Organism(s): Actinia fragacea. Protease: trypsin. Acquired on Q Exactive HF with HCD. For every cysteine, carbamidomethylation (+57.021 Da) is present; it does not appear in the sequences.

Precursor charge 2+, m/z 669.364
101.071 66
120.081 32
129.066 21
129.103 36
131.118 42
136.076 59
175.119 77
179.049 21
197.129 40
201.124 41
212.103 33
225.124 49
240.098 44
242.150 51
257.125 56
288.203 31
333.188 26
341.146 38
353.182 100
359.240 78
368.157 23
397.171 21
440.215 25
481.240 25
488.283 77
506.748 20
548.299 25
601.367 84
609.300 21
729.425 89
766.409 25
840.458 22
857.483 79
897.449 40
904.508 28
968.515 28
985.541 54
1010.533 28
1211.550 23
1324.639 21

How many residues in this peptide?
Residue count: 11.

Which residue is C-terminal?
It is arginine (R).

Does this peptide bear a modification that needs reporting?
Yes. Modification list: cyclisation to pyroglutamate on the N-terminus.

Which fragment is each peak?
175.119 (y(1)+ +R), 288.203 (y(2)+ +L), 359.240 (y(3)+ +A), 488.283 (y(4)+ +E), 601.367 (y(5)+ +L), 729.425 (y(6)+ +Q), 857.483 (y(7)+ +Q), 985.541 (y(8)+ +Q), 225.124 (b(2)+ +[Gln->pyro-Glu]-QL), 353.182 (b(3)+ +Q), 481.240 (b(4)+ +Q), 609.300 (b(5)+ +Q), 840.458 (y(7)-NH3+), 968.515 (y(8)-NH3+), 548.299 (y(9)-H2O++), 197.129 (a(2)+), 242.150 (int LQ), 257.125 (int QQ), 101.071 (imm(Q))

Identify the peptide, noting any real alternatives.
[Gln->pyro-Glu]-QLQQQQLEALR, high

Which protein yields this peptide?
ATP synthase F1 subunit epsilon (LOC116298165, A0A6P8I3I4, Actinia tenebrosa), residues 71 to 81.